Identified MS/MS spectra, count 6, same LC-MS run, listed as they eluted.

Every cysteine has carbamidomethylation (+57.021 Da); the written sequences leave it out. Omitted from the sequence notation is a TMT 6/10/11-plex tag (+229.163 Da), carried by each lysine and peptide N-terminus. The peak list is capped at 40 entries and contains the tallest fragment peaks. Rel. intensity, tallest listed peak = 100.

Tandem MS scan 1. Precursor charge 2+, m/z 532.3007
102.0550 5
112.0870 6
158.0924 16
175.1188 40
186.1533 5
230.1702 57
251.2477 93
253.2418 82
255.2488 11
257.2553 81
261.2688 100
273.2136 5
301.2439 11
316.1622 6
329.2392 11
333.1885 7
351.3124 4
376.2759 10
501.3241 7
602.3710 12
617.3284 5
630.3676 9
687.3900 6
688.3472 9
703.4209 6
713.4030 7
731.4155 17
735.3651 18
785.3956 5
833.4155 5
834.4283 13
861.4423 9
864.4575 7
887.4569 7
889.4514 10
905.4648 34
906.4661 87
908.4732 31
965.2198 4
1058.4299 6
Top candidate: VATTETGR (98%)
Precursor error: -0.4 ppm
Protein: Lysosomal Pro-X carboxypeptidase (MGAL_10B013924, A0A8B6EFP5)
Interpreted peaks:
whole tag	230.1702
y1	175.1188
y7	735.3651
b5	731.4155
y1-NH3	158.0924
b4	602.3710
b1	329.2392
a1	301.2439
b3	501.3241
b5-H2O	713.4030
y3	333.1885
Imm-R-NH3	112.0870
a5	703.4209
y3-NH3	316.1622
Imm-E	102.0550

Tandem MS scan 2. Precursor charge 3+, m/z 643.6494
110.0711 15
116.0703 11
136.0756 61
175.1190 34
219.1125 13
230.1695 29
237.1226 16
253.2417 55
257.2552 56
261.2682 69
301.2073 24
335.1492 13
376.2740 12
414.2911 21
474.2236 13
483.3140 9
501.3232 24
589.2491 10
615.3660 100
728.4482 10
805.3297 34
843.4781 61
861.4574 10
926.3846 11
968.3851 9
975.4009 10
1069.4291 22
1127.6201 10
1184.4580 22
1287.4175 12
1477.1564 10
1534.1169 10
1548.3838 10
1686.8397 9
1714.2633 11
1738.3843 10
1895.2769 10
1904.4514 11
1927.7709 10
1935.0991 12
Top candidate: ALSNIDTYSEDCRR (98%)
Precursor error: +0.2 ppm
Protein: leucine--tRNA ligase (MGAL_10B060990, A0A8B6HAP3)
Interpreted peaks:
b4	615.3660
Imm-Y	136.0756
b6	843.4781
y1	175.1190
y6-NH3	805.3297
whole tag	230.1695
b3	501.3232
b1	301.2073
y9-NH3	1184.4580
y8-NH3	1069.4291
b2	414.2911
y3-NH3	474.2236
b5	728.4482
y4-NH3	589.2491
b3-H2O	483.3140
y7-NH3	968.3851

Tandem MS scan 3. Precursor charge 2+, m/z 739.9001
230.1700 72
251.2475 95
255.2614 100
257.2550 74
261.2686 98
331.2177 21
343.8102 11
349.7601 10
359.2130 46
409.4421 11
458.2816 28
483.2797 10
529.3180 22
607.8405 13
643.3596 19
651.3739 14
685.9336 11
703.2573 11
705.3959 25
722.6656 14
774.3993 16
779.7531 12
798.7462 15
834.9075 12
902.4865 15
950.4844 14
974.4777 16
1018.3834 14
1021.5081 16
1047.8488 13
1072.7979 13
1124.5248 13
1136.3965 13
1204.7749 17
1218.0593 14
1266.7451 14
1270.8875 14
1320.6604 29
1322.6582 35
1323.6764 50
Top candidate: EVANMAEEK (99%)
Precursor error: +0.3 ppm
Protein: 2-oxoisovalerate dehydrogenase E1 component beta subunit (MGAL_10B068134, A0A8B6CTD7)
Interpreted peaks:
whole tag	230.1700
b1	359.2130
b2	458.2816
y4	705.3959
b3	529.3180
a1	331.2177
b4	643.3596
b5	774.3993
y7	1021.5081
b7	974.4777
y6	950.4844

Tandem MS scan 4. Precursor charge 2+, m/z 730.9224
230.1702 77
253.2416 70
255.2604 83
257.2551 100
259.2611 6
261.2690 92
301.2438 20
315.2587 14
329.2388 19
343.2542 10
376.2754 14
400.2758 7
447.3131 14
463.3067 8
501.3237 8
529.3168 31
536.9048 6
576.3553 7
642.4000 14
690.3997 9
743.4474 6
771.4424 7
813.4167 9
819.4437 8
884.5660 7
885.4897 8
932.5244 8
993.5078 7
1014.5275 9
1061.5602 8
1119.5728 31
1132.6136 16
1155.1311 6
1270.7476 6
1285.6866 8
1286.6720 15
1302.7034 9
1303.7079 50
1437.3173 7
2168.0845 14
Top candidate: VAEIENEAK (99%)
Precursor error: +1.0 ppm
Protein: Band 7 domain-containing protein (MGAL_10B070312, A0A8B6CV33)
Interpreted peaks:
whole tag	230.1702
b3	529.3168
a1	301.2438
b1	329.2388
y8	1132.6136
b4	642.4000
y1	376.2754
y2	447.3131
b7	1014.5275
y4	690.3997
b6	885.4897
y5	819.4437
y7	1061.5602
a3	501.3237
y6	932.5244
b5	771.4424
b2	400.2758
y3	576.3553
a5	743.4474

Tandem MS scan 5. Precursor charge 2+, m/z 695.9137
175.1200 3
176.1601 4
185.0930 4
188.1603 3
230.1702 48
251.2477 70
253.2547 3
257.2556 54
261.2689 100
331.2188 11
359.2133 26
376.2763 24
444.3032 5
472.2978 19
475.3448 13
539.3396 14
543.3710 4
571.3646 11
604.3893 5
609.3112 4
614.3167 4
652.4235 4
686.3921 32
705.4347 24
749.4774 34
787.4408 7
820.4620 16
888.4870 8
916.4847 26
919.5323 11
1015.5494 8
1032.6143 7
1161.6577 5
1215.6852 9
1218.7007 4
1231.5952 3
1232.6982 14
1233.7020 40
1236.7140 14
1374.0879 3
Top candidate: ELVDTEVK (99%)
Precursor error: +0.5 ppm
Protein: glutamate--tRNA ligase (MGAL_10B036714, A0A8B6CIW3)
Interpreted peaks:
whole tag	230.1702
b4	686.3921
b6	916.4847
b1	359.2133
y4	705.4347
y1	376.2763
b2	472.2978
y5	820.4620
y2	475.3448
a1	331.2188
b3	571.3646
y6	919.5323
b7	1015.5494
a6	888.4870
b5	787.4408
y7	1032.6143
a2	444.3032
y3	604.3893
a3	543.3710

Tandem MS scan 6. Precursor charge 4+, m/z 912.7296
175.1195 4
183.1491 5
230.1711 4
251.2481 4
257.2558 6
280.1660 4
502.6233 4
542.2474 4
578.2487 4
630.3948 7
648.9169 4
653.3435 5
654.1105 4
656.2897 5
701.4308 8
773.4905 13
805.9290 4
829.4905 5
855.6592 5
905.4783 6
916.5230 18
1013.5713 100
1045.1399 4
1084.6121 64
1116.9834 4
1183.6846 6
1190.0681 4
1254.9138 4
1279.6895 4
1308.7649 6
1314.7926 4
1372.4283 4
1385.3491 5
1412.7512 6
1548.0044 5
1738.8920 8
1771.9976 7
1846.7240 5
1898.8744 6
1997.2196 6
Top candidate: AKDHLGIDGEDEAPISEDNVAPSQATIIQR (90%)
Precursor error: +1.3 ppm
Protein: Talin (MGAL_10B081162, A0A8B6F0P5)
Interpreted peaks:
y9	1013.5713
y10	1084.6121
y8	916.5230
b3	773.4905
b12	1738.8920
y6	701.4308
y5	630.3948
y11	1183.6846
y13	1412.7512
b8	1308.7649
b13++	905.4783
y7	829.4905
int. PISEDN	656.2897
y1	175.1195
int. PISED	542.2474
whole tag	230.1711

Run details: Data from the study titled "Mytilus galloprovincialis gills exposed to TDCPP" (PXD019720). Organism(s): Mytilus galloprovincialis. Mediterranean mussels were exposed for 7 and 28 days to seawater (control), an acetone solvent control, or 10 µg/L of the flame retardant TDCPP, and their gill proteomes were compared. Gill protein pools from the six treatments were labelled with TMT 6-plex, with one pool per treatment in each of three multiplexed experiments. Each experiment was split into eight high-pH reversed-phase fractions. The sample: run type: fraction series; material: gills; mixed conditions: control, solvent control (acetone) and TDCPP 10 µg/L at 7 and 28 days; extract: high pH reversed-phase peptide fraction; fraction: fraction 2. Proteolytic enzyme: trypsin. Acquisition instrument: LTQ Orbitrap Elite.